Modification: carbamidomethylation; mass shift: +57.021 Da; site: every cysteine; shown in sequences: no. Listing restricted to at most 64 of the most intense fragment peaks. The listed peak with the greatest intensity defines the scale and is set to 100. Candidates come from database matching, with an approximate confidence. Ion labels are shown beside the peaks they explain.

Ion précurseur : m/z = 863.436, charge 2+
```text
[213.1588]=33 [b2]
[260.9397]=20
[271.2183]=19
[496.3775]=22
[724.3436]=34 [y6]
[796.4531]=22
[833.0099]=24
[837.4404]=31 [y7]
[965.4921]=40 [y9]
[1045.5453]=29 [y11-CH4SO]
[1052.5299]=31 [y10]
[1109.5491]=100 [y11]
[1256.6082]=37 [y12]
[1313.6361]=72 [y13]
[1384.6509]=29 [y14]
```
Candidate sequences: {"VLEAGFGSGALTMGM(ox)LR": "tentative", "VLEAGFGSGALTM(ox)GMLR": "tentative"}
Source protein: tRNA (adenine(58)-N(1))-methyltransferase TrmI (trmI, A0A0D8FX65)
Position in protein: 104-120
Taxon: Ferrimicrobium acidiphilum
Precursor neutral mass: 1724.857 Da

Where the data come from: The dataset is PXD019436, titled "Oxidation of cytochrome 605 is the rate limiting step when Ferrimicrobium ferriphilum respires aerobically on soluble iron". Species: Ferrimicrobium acidiphilum DSM 19497. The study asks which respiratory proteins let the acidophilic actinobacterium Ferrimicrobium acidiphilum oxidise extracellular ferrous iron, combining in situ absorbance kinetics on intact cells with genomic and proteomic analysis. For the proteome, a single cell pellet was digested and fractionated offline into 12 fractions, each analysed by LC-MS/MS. Recorded for this sample: strain: DSM 19497; material: cells. Proteins were cut into peptides with trypsin. MS/MS on Orbitrap Fusion, fragmentation by HCD.